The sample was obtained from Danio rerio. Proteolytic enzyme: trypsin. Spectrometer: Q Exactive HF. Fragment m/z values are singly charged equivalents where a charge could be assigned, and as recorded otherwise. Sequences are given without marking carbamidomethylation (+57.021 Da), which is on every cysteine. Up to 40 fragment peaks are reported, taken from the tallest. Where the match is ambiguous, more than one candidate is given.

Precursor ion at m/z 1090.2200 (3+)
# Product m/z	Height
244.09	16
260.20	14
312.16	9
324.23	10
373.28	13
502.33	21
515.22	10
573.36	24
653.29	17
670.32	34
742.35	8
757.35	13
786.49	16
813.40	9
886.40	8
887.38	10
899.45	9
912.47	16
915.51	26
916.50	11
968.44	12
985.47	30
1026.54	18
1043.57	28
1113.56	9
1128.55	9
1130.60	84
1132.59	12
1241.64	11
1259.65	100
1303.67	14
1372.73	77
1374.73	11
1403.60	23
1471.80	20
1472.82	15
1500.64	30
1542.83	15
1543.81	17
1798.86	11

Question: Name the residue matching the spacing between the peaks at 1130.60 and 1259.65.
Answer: The distance between the peaks is 129.05, which fits the residue mass of glutamate (E), 129.04.

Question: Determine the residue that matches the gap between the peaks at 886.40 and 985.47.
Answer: Subtraction gives 99.07, which matches the residue mass of valine (V) (99.07).

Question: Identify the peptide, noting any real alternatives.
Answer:
- DQANQLSEVTDSDPLLAVLESQENVAELLK - 99%

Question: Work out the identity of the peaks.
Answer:
b2	244.09
y2	260.20
PLL internal	324.23
y3	373.28
y4	502.33
y5	573.36
b6-NH3	653.29
b6	670.32
b7	757.35
b8	886.40
y8	915.51
b9-NH3	968.44
b9	985.47
y9-NH3	1026.54
y9	1043.57
y10	1130.60
y11-H2O	1241.64
y11	1259.65
y12	1372.73
b13	1403.60
y13	1471.80
b14	1500.64
y14	1542.83